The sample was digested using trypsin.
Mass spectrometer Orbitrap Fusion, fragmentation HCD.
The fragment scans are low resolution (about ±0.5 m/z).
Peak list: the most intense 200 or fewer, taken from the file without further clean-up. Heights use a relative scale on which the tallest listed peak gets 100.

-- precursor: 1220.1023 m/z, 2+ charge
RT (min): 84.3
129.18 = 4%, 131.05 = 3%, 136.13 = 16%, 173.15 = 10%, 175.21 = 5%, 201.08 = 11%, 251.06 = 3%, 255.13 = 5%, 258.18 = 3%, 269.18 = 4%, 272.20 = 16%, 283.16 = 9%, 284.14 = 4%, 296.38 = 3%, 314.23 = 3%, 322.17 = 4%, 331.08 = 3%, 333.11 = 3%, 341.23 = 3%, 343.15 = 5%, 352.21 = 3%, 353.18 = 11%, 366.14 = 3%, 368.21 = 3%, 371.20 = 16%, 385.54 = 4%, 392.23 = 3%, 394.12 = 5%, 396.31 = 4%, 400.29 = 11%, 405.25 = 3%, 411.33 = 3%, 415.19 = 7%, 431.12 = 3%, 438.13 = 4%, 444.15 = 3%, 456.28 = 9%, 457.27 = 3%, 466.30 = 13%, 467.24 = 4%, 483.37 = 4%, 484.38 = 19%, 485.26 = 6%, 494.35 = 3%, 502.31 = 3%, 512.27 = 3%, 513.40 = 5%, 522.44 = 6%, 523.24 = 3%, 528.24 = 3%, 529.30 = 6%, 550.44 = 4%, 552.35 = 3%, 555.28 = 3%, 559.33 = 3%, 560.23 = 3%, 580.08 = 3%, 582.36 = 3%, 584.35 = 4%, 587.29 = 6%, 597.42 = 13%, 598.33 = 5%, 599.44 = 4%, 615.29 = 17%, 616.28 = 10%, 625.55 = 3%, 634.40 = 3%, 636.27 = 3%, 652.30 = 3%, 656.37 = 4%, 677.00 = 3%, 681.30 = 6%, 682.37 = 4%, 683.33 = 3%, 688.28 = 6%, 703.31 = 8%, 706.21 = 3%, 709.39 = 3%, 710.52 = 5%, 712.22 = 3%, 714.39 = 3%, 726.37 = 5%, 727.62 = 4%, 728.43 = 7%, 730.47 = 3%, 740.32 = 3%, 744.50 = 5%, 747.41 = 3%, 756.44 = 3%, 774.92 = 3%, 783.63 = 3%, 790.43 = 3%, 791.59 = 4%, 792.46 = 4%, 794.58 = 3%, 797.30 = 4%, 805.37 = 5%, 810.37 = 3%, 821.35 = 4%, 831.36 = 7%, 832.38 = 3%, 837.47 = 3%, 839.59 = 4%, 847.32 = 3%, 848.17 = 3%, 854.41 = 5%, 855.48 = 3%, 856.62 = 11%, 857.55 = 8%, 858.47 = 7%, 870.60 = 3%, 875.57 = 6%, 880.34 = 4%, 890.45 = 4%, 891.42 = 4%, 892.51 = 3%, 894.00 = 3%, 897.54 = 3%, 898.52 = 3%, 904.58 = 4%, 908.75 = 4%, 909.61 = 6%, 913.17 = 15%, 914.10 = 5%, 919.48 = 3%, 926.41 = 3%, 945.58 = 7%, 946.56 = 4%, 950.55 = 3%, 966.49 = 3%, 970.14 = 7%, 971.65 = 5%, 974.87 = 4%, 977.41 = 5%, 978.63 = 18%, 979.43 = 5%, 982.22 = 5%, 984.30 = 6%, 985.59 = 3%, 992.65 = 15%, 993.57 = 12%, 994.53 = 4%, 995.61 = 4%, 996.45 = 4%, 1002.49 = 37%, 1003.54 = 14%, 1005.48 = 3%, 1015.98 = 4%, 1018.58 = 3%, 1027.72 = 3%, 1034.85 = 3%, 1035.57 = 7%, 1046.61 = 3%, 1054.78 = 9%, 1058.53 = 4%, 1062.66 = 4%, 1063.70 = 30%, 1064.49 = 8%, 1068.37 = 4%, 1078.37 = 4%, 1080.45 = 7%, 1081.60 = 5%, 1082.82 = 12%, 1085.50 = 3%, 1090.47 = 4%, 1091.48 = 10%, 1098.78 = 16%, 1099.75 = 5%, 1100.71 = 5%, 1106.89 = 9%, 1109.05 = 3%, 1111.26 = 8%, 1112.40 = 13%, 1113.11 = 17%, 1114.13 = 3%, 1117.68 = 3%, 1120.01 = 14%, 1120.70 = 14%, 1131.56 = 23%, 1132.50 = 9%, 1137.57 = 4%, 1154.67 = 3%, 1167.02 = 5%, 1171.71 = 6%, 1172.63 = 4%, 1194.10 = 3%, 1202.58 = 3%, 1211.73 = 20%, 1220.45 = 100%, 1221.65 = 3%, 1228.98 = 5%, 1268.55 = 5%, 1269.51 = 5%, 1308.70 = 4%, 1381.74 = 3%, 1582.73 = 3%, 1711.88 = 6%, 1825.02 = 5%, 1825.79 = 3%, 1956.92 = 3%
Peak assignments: 175.21 y1+ +R; 272.20 y2+ +P; 400.29 y3+ +Q; 529.30 y4+ +E; 616.28 y5+ +S; 703.31 y6+ +S; 831.36 y7+ +Q; 945.58 y8+ +N; 1002.49 y9+ +G; 1131.56 y10+ +E; 1268.55 y11+ +H; 1381.74 y12+ +I; 1582.73 y14+ +SN; 1711.88 y15+ +E; 856.62 y15++; 913.17 y16++ +I; 978.63 y17++ +M; 1063.70 y19++ +GL; 1120.01 y20++ +I; 201.08 b2+ +SI; 314.23 b3+ +I; 371.20 b4+ +G; 484.38 b5+ +L; 615.29 b6+ +M; 728.43 b7+ +I; 857.55 b8+ +E; 1058.53 b10+ +SN; 1171.71 b11+ +I; 1308.70 b12+ +H; 255.13 y2-NH3+; 512.27 y4-NH3+; 353.18 b4-H2O+; 466.30 b5-H2O+; 597.42 b6-H2O+; 839.59 b8-H2O+; 1154.67 b11-NH3+; 173.15 a2+; 467.24 b5-H2O+ isotope; 485.26 b5+ isotope; 832.38 y7+ isotope; 946.56 y8+ isotope; 1003.54 y9+ isotope; 1132.50 y10+ isotope; 1172.63 b11+ isotope; 1269.51 y11+ isotope
Peptide call: SIIGLMIESNIHEGNQSSEQPR (high)
Chemical formula: C101H167N31O37S | Calculated mass: 2438.1860 Da | Precursor mass error: +1.7 ppm | Explained intensity: 35% | Precursor neutral mass: 2438.190 Da | Order taken from the database: S1-I2, S9-N10